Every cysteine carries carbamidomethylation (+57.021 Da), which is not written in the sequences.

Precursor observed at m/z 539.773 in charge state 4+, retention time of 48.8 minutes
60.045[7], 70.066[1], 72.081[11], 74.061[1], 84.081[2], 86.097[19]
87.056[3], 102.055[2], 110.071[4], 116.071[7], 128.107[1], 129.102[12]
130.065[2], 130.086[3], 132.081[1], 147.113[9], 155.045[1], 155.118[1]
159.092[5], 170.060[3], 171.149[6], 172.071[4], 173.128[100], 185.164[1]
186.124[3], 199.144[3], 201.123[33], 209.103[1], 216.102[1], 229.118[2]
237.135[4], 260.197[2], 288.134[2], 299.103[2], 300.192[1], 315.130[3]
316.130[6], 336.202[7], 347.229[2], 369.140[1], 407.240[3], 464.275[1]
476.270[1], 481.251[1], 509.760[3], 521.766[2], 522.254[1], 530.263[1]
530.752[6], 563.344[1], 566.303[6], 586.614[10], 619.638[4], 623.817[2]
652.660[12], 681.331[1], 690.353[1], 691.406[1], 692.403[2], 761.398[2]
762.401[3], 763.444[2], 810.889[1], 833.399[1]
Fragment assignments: 147.113 = y1 +K, 74.061 = y1^2, 260.197 = y2 +L, 347.229 = y3 +S, 476.270 = y4 +E, 833.399 = y8, 481.251 = y9^2 +K, 509.760 = y10^2 +G, 566.303 = y11^2 +L, 623.817 = y12^2 +D, 681.331 = y13^2 +D, 810.889 = y16^2 +AST, 586.614 = y17^3 +H, 619.638 = y18^3 +V, 652.660 = y19^3 +V, 690.353 = y20^3 +L, 201.123 = b2 +SL, 300.192 = b3 +V, 129.102 = y1-H2O, 130.086 = y1-NH3, 60.045 = a1, 173.128 = a2, 171.149 = internal-VV-CO, 172.071 = internal-GN, 186.124 = internal-GK, 199.144 = internal-VV, 209.103 = internal-HA, 229.118 = internal-DL, 237.135 = internal-VH, 336.202 = internal-VVH, 407.240 = internal-VVHA, 72.081 = immonium V, 84.081 = immonium K-NH3, 86.097 = immonium L/I, 87.056 = immonium N, 102.055 = immonium E, 110.071 = immonium H
Match: SLVVHASTDDLGKGGNEESLK [probable]
PTMs: none | Protein match: Superoxide dismutase [Cu-Zn] (SOD1, J9VLJ9) | Position in protein: 117-137 | Organism: Cryptococcus neoformans

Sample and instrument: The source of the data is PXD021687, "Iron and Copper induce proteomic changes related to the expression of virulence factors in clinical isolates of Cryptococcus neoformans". Organism(s): Cryptococcus neoformans VNI. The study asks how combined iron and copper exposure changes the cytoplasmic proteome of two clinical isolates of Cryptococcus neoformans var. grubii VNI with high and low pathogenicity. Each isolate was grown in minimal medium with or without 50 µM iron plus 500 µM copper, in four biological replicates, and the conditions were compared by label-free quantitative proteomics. Sample conditions: strain: clinical isolate 2807 (VNI); material: cytoplasmic protein extract of yeast cells; medium: minimal medium. The protease used was trypsin. Mass spectrometer: Q Exactive HF.